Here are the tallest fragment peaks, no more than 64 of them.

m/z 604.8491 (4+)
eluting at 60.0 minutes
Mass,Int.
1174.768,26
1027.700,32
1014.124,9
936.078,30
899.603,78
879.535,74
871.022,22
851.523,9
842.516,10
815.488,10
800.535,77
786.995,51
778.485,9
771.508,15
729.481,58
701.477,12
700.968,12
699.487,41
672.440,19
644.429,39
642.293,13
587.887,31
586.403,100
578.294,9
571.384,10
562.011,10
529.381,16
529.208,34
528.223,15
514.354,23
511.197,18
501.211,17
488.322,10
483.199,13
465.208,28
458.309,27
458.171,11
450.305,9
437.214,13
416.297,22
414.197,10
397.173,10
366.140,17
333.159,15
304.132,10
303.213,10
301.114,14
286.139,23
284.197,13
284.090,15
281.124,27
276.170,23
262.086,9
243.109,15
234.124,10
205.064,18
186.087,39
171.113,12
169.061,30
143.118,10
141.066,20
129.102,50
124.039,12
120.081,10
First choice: ANGM(+15.99)GVIGQDGLLFKVTLGLIRK - near certain, 99%
Formula: C108H186N30O30S
Theoretical neutral mass: 2415.3672 Da
Matched intensity: 77%
Cleavages seen: 18 of 22
Taxon: Homo sapiens
Precursor neutral mass: 2415.367 Da
Fragment assignments:
ion	m/z
F immonium	120.08
y1-H2O	129.10
int IG-CO	143.12
b2-NH3	169.06
int IG	171.11
b2	186.09
int GM(+15.99)	205.06
b3	243.11
int GM(+15.99)G	262.09
int FK	276.17
int GLL	284.20
int DGL	286.14
int GQD	301.11
y2	303.21
int M(+15.99)GV	304.13
int IGQD	414.20
y3	416.30
y8^2	450.31
int LFKV	488.32
y9^2	514.35
b6-H2O	528.22
b6-NH3	529.21
y4	529.38
y5	586.40
y10^2	587.89
b7-NH3	642.29
y11^2	644.43
y6	699.49
y12^2	700.97
y13^2	729.48
y14-NH3^2	778.49
y14^2	787.00
y7	800.54
y15-NH3^2	842.52
y16-NH3^2	871.02
y16^2	879.54
y8	899.60
y17^2	936.08
y19^2	1014.12
y9	1027.70
y10	1174.77

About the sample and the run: Material from Homo sapiens was analysed. The peptides come from proteins digested with trypsin. Fragmentation used: HCD.